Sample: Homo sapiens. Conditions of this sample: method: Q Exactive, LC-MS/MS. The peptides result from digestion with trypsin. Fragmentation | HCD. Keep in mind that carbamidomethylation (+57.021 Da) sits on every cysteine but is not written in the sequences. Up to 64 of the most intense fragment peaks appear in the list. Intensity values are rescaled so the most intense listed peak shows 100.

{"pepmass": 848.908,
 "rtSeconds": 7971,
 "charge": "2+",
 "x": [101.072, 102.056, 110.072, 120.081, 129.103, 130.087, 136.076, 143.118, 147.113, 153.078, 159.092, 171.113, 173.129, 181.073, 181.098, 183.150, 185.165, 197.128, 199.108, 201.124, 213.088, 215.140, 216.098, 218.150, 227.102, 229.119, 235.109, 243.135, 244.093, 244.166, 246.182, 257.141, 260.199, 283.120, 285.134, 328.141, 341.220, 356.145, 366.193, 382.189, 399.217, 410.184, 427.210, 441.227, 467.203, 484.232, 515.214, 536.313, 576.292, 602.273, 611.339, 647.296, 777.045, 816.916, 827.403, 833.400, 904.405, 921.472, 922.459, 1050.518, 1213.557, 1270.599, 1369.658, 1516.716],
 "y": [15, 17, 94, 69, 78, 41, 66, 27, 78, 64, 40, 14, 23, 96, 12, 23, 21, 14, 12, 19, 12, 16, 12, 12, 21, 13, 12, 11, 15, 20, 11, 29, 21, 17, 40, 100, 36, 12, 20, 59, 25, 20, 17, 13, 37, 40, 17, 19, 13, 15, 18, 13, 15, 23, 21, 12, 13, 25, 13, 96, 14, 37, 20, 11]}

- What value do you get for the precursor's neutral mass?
  In daltons, 1695.801, from (m/z − 1.00728) × 2.

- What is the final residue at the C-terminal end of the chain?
  Lysine (K)

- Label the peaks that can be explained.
  y1+ +K 147.113, y2+ +L 260.199, y4+ +FE 536.313, y9+ 1050.518, y11+ +GY 1270.599, y12+ +V 1369.658, b1+ +[Carbamyl]-H 181.073, b2+ +F 328.141, b3+ +V 427.210, b4+ +G 484.232, b5+ +Y 647.296, y1-H2O+ 129.103, y1-NH3+ 130.087, a1+ 153.078, a3+ 399.217, int. PT-CO 171.113, int. PT-H2O 181.098, int. PT 199.108, int. EL-CO 215.140, int. TN 216.098, int. EL 243.135, int. PTNSD 515.214, immonium E 102.056, immonium H 110.072, immonium F 120.081, immonium Y 136.076

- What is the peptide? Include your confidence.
  [Carbamyl]-HFVGYPTNSDFELK
Assignment confidence: very high, 99%

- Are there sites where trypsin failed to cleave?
  No missed sites.

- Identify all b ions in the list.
  b1, b2, b3, b4 and b5.